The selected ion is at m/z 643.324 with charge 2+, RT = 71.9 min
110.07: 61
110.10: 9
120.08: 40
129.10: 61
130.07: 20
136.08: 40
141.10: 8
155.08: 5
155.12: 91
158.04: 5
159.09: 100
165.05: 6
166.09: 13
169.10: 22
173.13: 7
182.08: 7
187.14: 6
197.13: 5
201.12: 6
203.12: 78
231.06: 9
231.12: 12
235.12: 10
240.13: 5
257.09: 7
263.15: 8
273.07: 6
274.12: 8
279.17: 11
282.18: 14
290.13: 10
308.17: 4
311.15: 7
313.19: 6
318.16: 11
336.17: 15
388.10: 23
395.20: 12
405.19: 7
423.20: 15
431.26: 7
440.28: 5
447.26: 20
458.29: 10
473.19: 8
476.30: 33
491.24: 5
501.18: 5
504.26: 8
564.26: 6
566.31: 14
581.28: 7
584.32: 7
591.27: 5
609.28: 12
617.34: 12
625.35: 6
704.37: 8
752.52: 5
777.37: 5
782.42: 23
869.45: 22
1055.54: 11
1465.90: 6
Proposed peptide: VMWSPTHPALF
Probability correct: 99%
Mods: none; Molecular formula: C62H88N14O14S; Theoretical neutral mass: 1284.6325 Da; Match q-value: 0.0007; From protein: Cytoplasmic dynein 1 intermediate chain 2 (DYNC1I2, Q13409); Protein positions: 530-540; Taxon: Homo sapiens; Precursor neutral mass: 1284.633 Da
Marked peaks:
mz,ion
110.07,Imm-H
120.08,Imm-F
159.09,Imm-W
166.09,y1+
203.12,a2+
231.12,b2+
279.17,y2+
282.18,int(PAL)
318.16,int(PTH-H2O)
336.17,int(PTH)
423.20,int(SPTH)
447.26,y4+
504.26,int(PTHPA)
584.32,y5+
617.34,int(PTHPAL)
782.42,y7+
869.45,y8+
1055.54,y9+

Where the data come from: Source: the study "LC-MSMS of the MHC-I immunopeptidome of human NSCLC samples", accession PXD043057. Organism of origin: Homo sapiens. Sample conditions: material: lung tumor tissue; clinical group: non-small cell lung carcinoma; extract: MHC class I immunoprecipitation (W6/32), eluted peptides. These are peptides measured without any protease digest. Run on orbitrap.